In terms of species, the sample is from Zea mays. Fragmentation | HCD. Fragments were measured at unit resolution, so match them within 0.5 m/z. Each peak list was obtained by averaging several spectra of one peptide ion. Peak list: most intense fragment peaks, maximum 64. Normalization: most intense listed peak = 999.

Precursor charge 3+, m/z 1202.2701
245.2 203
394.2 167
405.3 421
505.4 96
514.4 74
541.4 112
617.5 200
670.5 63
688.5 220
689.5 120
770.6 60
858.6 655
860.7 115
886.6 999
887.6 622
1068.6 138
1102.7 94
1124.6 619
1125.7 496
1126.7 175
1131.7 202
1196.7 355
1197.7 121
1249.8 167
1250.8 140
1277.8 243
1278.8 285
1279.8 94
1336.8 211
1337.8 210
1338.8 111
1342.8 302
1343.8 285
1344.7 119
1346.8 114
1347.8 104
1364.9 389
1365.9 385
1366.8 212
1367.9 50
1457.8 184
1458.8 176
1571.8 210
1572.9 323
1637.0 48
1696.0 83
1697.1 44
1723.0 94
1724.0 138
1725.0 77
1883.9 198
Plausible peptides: {"RLPFVSSVPFFSPSSSPTLNDFAGSEYALVTER": "fairly high"}
Molecular formula: C165H246N40O51 | Explained intensity: 67% | Bond coverage: 13 of 32 | Order taken from the database: R1-F4, V5-S7, P9-F11, P13-S16, P17-L19, F22-A23, G24-Y27, L29-V30, T31-R33
Peak annotations: 405.3 -> y3, 617.5 -> y5, 688.5 -> y6, 1124.6 -> y10, 1342.8 -> y12, 1457.8 -> y13, 1571.8 -> y14, 514.4 -> b4, 394.2 -> b7++, 886.6 -> b8, 1277.8 -> b11, 1364.9 -> b12, 1723.0 -> b16, 670.5 -> y6-H2O, 770.6 -> b7-NH3, 1346.8 -> b12-H2O, 858.6 -> a8, 1102.7 -> a10, 1249.8 -> a11, 1336.8 -> a12, 689.5 -> y6 isotope, 887.6 -> b8 isotope, 1125.7 -> y10 isotope, 1343.8 -> y12 isotope, 1365.9 -> b12 isotope, 1458.8 -> y13 isotope